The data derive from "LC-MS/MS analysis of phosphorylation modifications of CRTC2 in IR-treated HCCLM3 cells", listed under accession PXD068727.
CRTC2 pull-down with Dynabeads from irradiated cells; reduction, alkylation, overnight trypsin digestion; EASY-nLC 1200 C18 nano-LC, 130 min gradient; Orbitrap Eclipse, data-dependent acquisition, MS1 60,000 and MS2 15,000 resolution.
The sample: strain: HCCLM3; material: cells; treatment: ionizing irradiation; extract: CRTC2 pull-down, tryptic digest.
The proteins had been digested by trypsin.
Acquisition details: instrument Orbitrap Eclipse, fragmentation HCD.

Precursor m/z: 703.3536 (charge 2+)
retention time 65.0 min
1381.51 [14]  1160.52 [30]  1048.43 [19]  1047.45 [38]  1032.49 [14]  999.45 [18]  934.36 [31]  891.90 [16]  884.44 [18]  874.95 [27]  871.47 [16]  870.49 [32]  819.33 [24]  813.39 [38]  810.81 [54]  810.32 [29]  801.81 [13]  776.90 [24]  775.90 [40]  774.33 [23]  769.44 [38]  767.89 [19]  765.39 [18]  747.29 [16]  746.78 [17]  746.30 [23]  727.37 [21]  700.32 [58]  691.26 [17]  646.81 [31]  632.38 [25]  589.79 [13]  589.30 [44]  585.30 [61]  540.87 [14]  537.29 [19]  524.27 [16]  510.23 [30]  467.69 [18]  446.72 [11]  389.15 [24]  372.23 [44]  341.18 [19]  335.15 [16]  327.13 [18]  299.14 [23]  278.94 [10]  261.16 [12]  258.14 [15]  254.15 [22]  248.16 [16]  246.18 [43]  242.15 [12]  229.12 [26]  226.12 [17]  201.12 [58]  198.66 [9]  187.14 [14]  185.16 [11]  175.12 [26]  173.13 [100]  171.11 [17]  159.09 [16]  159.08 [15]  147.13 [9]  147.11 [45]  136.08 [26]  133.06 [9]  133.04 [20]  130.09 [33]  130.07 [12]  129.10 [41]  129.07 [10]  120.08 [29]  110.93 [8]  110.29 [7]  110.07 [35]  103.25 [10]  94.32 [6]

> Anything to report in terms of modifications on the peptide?
Yes, record carbamidomethylation on C3 and carbamidomethylation on C7.

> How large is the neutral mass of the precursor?
1404.693 Da [(m/z − 1.00728) × 2].

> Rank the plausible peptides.
LDC(cam)FTHC(cam)LIVK (0.99)

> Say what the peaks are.
110.07 is imm H | 120.08 is imm F | 129.10 is y(1)-H2O | 130.09 is y(1)-NH3 | 133.04 is imm C(cam) | 147.11 is y(1) | 201.12 is a(2) | 229.12 is b(2) | 246.18 is y(2) | 389.15 is b(3) | 467.69 is b(7)^2 | 589.30 is y(9)^2 | 632.38 is y(5) | 646.81 is y(10)^2 | 769.44 is y(6) | 774.33 is b(6) | 870.49 is y(7) | 934.36 is b(7) | 1047.45 is b(8) | 1160.52 is b(9)

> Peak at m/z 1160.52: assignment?
m/z 1160.52: b(9), the first 9 residues (LDCFTHCLI), charge 1+.

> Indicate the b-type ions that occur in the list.
b2, b3, b6, b7, b8 and b9.

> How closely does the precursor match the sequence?
Error +2.3 ppm vs. calculated m/z 703.3520.

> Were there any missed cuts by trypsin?
No missed sites.